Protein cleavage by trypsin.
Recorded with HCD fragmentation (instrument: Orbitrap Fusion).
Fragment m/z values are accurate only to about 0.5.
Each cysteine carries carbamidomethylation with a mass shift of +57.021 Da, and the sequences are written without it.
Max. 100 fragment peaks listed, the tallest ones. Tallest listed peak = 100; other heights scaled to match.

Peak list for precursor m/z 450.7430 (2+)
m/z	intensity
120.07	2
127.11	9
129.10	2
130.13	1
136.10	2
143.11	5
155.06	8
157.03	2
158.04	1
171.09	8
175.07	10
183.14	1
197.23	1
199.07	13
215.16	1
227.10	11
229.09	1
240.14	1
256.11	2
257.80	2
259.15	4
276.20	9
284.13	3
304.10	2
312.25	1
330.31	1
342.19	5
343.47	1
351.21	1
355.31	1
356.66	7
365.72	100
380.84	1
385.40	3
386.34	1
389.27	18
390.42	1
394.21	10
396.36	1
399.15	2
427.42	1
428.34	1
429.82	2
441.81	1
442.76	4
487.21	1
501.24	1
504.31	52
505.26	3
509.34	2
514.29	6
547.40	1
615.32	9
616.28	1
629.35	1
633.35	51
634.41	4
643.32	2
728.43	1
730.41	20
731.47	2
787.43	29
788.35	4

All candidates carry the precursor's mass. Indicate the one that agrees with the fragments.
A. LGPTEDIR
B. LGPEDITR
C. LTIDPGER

Chosen: B (LGPEDITR). b and y ions matched to peaks: 7 for A, 10 for B and 7 for C.

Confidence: near certain, 99%
Interpreted peaks: [(143.11, "a2"), (171.09, "b2"), (175.07, "y1"), (259.15, "y2-NH3"), (276.20, "y2"), (365.72, "y6++"), (385.40, "y7-H2O++"), (389.27, "y3"), (390.42, "y3 M+1"), (394.21, "y7++"), (504.31, "y4"), (505.26, "y4 M+1"), (615.32, "y5-H2O"), (633.35, "y5"), (634.41, "y5 M+1"), (730.41, "y6"), (731.47, "y6 M+1"), (787.43, "y7"), (788.35, "y7 M+1")]